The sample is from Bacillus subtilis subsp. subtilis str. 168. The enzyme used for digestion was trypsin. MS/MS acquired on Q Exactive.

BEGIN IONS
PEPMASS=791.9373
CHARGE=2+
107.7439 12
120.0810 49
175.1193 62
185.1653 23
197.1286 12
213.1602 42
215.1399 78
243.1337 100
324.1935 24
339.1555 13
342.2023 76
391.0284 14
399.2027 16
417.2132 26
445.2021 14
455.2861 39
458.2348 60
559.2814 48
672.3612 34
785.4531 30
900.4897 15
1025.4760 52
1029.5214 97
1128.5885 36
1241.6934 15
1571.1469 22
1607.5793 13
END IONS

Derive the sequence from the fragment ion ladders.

The precursor at m/z 791.9373, charge 2+, has a neutral mass of 1581.860 Da.

Here is the y series, read from the C-terminus and starting from water plus a proton (19.018):
y1 175.1193: +156.1015 = R
y? 458.2348: +283.1155 = a mass that would fit P + W
y? 559.2814: +101.0466 = T
y? 672.3612: +113.0798 = L/I
y? 785.4531: +113.0919 = L/I
y? 900.4897: +115.0366 = D
y? 1029.5214: +129.0317 = E
y? 1128.5885: +99.0671 = V
Beyond the last y ion, up to the whole peptide (MH+): 454.28 = a gap of unknown composition

b-ion ladder, read starting at the N-terminus, from a single proton (1.007):
b2 243.1337: +242.1264 = a mass that would fit E + L/I, or K + N
b3 342.2023: +99.0686 = V
b4 455.2861: +113.0838 = L/I

What the steps support is <gap 242.1264>VLVEDLLT<gap 283.1155>R; they leave the rest open. Each L may be isoleucine.

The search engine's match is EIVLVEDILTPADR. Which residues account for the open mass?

EI accounts for the 242.1264 gap (calc. 242.127).
PAD accounts for the 283.1155 gap (calc. 283.117).
Its calculated mass is 1581.861 Da, and the precursor gives 1581.860.

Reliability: 0.99
Peak identities:
ion	m/z
y1	175.1193
int(IV-CO)	185.1653
int(IV)	213.1602
a2	215.1399
b2	243.1337
b3-H2O	324.1935
b3	342.2023
b4	455.2861
y4	458.2348
y5	559.2814
y6	672.3612
y7	785.4531
y8	900.4897
y9	1029.5214
y10	1128.5885